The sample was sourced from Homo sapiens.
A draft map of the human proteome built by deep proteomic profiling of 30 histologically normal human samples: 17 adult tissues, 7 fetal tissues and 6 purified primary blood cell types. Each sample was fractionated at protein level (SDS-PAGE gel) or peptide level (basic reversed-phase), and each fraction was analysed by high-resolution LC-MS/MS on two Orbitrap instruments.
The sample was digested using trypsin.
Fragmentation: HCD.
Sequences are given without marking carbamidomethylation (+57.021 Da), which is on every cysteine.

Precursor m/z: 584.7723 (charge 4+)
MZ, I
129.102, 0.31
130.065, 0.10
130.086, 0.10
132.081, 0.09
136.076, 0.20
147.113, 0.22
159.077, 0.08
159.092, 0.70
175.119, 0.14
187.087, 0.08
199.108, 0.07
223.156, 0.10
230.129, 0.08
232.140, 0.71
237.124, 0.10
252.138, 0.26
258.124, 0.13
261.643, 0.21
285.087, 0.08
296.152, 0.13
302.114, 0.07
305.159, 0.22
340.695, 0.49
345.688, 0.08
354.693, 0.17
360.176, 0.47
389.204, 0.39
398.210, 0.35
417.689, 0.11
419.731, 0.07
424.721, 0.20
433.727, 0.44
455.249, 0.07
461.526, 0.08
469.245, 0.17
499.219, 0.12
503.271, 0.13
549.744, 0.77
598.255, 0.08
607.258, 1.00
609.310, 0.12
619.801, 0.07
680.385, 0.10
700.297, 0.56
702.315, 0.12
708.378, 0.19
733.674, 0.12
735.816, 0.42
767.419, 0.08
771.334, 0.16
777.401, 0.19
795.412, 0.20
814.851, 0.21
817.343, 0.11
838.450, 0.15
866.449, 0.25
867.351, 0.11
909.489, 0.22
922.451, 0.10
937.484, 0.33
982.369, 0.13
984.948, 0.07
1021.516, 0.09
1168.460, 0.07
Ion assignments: 175.119 -> y1 +R; 232.140 -> y2 +G; 503.271 -> y4 +RD; 252.138 -> y4 2+; 360.176 -> y6 2+ +TD; 417.689 -> y7 2+ +D; 499.219 -> y8 2+ +Y; 549.744 -> y9 2+ +T; 607.258 -> y10 2+ +D; 700.297 -> y11 2+ +W; 735.816 -> y12 2+ +A; 771.334 -> y13 2+ +A; 814.851 -> y14 2+ +S; 733.674 -> y19 3+; 261.643 -> b4 2+; 609.310 -> b5 +S; 305.159 -> b5 2+; 708.378 -> b6 +V; 354.693 -> b6 2+; 795.412 -> b7 +S; 398.210 -> b7 2+; 866.449 -> b8 +A; 433.727 -> b8 2+; 937.484 -> b9 +A; 469.245 -> b9 2+; 619.801 -> b11 2+ +WD; 702.315 -> b18 3+; 817.343 -> y7-NH3; 598.255 -> y10-H2O 2+; 296.152 -> b5-H2O 2+; 345.688 -> b6-H2O 2+; 777.401 -> b7-H2O; 389.204 -> b7-H2O 2+; 424.721 -> b8-H2O 2+; 223.156 -> a2; 680.385 -> a6; 767.419 -> a7; 838.450 -> a8; 909.489 -> a9; 159.077 -> int SA; 230.129 -> int AW-CO; 258.124 -> int AW; 302.114 -> int WD; 136.076 -> imm(Y); 159.092 -> imm(W)
Top hit: HIRDSVSAAWDTYDTDRDGR (very high)
Modified residues: none
Elemental formula: C97H146N32O36
Precursor mass error: +1.0 ppm
Explained intensity: 82%
Protein: Reticulocalbin-3 (RCN3, Q96D15)
Protein positions: 113-132
Species: Homo sapiens
Precursor neutral mass: 2335.060 Da
Stretches of unproven order: I2-D4, T15-D16, R17-D18